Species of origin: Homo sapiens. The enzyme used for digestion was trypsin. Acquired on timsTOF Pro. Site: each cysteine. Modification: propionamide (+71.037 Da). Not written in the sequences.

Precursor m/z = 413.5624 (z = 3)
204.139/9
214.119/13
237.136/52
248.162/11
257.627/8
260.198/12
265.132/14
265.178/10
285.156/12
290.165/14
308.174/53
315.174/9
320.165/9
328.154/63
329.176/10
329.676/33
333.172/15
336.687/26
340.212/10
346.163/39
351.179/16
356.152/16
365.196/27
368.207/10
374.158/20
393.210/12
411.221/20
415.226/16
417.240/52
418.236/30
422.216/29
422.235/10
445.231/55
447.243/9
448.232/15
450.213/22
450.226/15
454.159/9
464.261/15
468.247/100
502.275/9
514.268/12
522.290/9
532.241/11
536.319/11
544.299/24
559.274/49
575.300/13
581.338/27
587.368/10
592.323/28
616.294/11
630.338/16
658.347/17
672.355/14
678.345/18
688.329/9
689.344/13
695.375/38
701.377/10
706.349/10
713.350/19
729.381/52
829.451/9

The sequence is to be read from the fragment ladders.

The precursor appears at m/z 413.5624 with charge 3+; its neutral mass is 1237.665 Da.

Take water plus a proton (19.018) as the start and read the y series from the C-terminus:
y2 248.162: +229.144 = a gap that could be K + T
y3 411.221: +163.059 = Y
y4 468.247: +57.026 = G
y5 581.338: +113.091 = L/I
y6 695.375: +114.037 = N
From the final y ion to the whole peptide (MH+): 543.30 = an unassigned stretch

b ladder, read from the N-terminal end, beginning with a proton (1.007):
b2 237.136: +236.129 = a gap that could be H + V
b3 308.174: +71.038 = A
b4 445.231: +137.057 = H
b5 544.299: +99.068 = V
b6 658.347: +114.048 = N

What the steps support is (236.129 Da)AHVNLGY(229.144 Da); they leave the rest open. I and L are not distinguished.

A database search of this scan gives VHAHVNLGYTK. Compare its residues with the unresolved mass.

The gap of 236.129 is VH, calculated 236.127.
The gap of 229.144 is TK, calculated 229.143.
The peptide's calculated mass is 1237.657 Da.

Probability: 99%
Fragment annotation:
237.136  b(2)
248.162  y(2)
285.156  internal NLG
290.165  b(3)-H2O
308.174  b(3)
329.676  b(6)++
346.163  internal HAH
351.179  internal HVN
393.210  y(3)-H2O
411.221  y(3)
417.240  a(4)
422.216  internal AHVN
445.231  b(4)
464.261  internal HVNL
468.247  y(4)
544.299  b(5)
581.338  y(5)
658.347  b(6)
678.345  y(6)-NH3
695.375  y(6)